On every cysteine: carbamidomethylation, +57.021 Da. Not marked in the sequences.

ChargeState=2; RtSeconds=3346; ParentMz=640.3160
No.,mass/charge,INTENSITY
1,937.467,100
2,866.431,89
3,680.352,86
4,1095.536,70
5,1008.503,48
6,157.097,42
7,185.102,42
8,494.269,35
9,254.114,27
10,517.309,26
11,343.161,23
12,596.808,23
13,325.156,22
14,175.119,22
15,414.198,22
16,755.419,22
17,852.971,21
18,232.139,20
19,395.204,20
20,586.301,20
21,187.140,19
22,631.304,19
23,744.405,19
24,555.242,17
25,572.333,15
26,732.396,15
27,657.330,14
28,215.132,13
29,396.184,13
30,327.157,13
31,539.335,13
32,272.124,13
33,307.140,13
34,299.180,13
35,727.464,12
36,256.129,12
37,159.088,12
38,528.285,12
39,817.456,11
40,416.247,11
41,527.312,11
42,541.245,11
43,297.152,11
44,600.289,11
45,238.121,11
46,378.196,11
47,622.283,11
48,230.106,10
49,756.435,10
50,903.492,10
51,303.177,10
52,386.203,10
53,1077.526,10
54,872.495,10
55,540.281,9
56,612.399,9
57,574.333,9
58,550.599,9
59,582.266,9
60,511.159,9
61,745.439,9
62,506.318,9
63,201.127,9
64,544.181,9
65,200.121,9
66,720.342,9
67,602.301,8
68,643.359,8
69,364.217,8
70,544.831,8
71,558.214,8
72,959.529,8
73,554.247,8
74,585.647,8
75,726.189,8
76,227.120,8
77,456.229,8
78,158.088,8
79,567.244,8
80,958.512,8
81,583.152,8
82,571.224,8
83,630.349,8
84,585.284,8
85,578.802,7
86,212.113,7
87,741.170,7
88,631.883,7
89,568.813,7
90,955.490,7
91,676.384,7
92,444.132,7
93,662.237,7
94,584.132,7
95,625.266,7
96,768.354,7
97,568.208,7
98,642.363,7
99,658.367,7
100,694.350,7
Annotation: y1 at 175.119, y2 at 232.139, y3 at 395.204, y4 at 494.269, y5 at 680.352, y6 at 866.431, y7 at 937.467, y8 at 1008.503, y9 at 1095.536, b3 at 272.124, b4 at 343.161, b5 at 414.198, y9-H2O at 1077.526, b3-H2O at 254.114, b5-H2O at 396.184, b6-H2O at 582.266, a2 at 157.097, a5 at 386.203, parent-H2O^2 at 631.304, internal PSA at 256.129
Match: SPSAAWWVYGR
Match probability: 0.99
Not ruled out: none
PTMs: none
Elemental formula: C61H82N16O15
Precursor error: +2.3 ppm
Intensity explained: 44%
Backbone bonds with an ion: 9 of 10
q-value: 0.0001
Source protein: Signal peptidase (TGME49_214090, S8EZH5)
Position in protein: 755-765
Species: Toxoplasma gondii
Stretches of unproven order: S1-P2

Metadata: The biological material was derived from Toxoplasma gondii ME49. Experimental condition: extract: streptavidin enrichment of biotinylated proteins, in-gel tryptic digest. Enzyme used for proteolysis: trypsin.